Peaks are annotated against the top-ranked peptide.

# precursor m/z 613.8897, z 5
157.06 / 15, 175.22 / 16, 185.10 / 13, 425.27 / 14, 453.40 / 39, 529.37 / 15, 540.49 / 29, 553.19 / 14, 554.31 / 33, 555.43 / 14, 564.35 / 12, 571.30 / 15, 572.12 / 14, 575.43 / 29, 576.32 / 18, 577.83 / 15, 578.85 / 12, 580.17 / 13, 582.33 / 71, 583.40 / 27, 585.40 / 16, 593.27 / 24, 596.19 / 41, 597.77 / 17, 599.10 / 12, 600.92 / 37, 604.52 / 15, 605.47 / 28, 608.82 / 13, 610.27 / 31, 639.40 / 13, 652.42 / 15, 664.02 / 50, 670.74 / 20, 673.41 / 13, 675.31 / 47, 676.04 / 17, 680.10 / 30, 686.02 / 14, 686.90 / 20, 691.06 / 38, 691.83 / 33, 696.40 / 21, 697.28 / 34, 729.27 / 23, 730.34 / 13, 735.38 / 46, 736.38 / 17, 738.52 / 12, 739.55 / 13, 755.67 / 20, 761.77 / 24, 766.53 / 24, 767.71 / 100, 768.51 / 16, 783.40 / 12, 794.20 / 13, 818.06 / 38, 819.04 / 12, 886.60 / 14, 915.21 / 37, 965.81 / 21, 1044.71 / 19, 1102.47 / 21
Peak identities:
175.22: y1 +R
686.02: y10++
818.06: y12++ +TY
886.60: y13++ +H
915.21: y14++ +G
1044.71: y17++ +GTT
1102.47: y18++ +D
735.38: y18+++
453.40: b5
582.33: b6 +E
766.53: b8 +PS
564.35: b6-H2O
738.52: a8
965.81: y15++ or y7
583.40: b6 isotope
Peptide: RPGAAEPSPDGTTGHTYNQYTQRYNQR (prob. 99%)
PTMs: none
Bonds covered: 10 of 26
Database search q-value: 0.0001
Taxon: Mus musculus

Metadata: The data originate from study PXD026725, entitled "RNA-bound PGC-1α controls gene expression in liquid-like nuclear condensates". Sampled organism(s): Mus musculus. Protein cleavage by trypsin. Fragment masses are of low resolution, good to about 0.5 m/z.